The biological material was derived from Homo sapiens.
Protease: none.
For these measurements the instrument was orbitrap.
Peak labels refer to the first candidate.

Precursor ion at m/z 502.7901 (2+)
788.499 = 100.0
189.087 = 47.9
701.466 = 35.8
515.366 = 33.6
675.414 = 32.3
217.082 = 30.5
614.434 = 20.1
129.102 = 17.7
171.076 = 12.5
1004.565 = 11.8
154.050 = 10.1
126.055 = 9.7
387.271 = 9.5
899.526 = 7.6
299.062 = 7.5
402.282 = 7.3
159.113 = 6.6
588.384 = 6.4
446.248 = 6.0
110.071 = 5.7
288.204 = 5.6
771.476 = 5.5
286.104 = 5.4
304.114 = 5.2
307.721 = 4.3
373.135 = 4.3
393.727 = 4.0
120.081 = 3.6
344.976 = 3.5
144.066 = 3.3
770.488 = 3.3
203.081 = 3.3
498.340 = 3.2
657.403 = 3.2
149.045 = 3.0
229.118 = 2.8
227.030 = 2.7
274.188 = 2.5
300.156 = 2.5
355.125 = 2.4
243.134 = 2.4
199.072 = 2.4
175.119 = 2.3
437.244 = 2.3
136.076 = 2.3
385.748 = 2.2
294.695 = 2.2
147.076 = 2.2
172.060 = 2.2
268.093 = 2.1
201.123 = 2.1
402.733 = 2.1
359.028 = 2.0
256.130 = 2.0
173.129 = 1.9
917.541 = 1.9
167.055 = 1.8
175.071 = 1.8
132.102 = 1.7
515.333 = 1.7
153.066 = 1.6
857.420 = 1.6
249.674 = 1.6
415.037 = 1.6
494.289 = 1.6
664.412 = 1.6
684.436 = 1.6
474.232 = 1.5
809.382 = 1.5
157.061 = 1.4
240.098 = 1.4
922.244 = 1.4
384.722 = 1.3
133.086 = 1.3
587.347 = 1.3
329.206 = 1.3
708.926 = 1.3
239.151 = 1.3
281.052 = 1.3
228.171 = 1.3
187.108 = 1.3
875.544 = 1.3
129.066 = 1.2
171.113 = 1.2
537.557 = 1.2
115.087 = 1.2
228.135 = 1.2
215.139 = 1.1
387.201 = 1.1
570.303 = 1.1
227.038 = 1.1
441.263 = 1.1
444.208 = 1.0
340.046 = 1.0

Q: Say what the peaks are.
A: y1 = 132.102 | y2 = 288.204 | y3 = 387.271 | y4 = 515.366 | y5 = 614.434 | y5 2+ = 307.721 | y6 = 701.466 | y7 = 788.499 | y8 = 917.541 | b2 = 217.082 | b3 = 304.114 | b8 2+ = 437.244 | y4-NH3 = 498.340 | y4-NH3 2+ = 249.674 | y6-NH3 = 684.436 | y7-H2O = 770.488 | y7-NH3 = 771.476 | y7-H2O 2+ = 385.748 | y8-H2O = 899.526 | b2-H2O = 199.072 | b3-H2O = 286.104 | b4-H2O = 373.135 | a2 = 189.087 | SS-CO internal = 147.076 | SS-H2O internal = 157.061 | SV-CO internal = 159.113 | SS internal = 175.071 | SV internal = 187.108 | VK internal = 228.171

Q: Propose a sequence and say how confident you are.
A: SESSVKVRL
Estimated confidence: confident, 99%
Could also be: none found

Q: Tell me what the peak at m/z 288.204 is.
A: The peak at m/z 288.204 is the ion y2, which here means the last 2 residues (RL), charge 1+.

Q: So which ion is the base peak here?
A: At m/z 788.499 the ion is y7, which denotes the last 7 residues (SSVKVRL), charge 1+.

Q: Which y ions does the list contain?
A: y1, y2, y3, y4, y5, y6, y7 and y8.